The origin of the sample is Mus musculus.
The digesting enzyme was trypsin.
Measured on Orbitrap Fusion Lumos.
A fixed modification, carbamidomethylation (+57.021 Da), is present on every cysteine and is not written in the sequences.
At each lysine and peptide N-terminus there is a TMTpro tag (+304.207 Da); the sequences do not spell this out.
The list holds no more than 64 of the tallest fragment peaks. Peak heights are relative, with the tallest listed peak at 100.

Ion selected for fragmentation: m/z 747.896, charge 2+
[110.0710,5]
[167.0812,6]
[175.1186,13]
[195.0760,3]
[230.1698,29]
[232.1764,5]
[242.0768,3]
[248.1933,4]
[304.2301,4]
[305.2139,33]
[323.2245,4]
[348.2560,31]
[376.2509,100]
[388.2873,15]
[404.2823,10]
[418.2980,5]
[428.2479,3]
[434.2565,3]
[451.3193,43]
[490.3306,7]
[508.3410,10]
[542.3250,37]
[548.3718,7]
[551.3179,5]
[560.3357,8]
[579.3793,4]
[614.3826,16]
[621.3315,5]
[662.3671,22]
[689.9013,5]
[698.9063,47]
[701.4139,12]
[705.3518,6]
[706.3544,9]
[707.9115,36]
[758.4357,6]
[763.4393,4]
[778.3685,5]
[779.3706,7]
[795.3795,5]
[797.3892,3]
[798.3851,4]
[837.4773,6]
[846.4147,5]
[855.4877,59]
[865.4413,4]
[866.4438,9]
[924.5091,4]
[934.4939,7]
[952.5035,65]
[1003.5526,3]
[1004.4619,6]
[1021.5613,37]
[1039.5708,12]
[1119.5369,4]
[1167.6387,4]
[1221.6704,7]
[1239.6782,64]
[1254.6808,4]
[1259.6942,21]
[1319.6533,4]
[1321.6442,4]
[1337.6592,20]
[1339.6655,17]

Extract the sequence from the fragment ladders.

In neutral form, the 2+ precursor at m/z 747.896 has a mass of 1493.777 Da.

y series (read from the C-terminus; start 19.018, water plus a proton):
y1 451.3193: +432.3015 = K(+304.21)
y2 614.3826: +163.0633 = Y
y3 701.4139: +87.0313 = S
y4 758.4357: +57.0218 = G
y5 855.4877: +97.0520 = P
y ion 1119.5369: +264.0492 = a stretch that the mass alone does not identify
Delta mass, final y ion to intact peptide (MH+): 375.25 = A with the terminal +304.21

Together the steps give A(264.0492 Da)PGSYK, with each open stretch written as its mass.

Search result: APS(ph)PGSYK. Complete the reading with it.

- PS(ph): calculated 264.051, observed 264.0492
The whole peptide comes to 1493.778 Da, against 1493.777 measured.

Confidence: 99%
Peaks accounted for: y1 at 451.3193, y2 at 614.3826, y3 at 701.4139, y4 at 758.4357, y5 at 855.4877, y5++ at 428.2479, y7 at 1119.5369, b1 at 376.2509, y5-H2O at 837.4773, y6-H3PO4 at 924.5091, y7-H3PO4 at 1021.5613, b3-H3PO4 at 542.3250, a1 at 348.2560, precursor-H3PO4++ at 698.9063, tag ion at 305.2139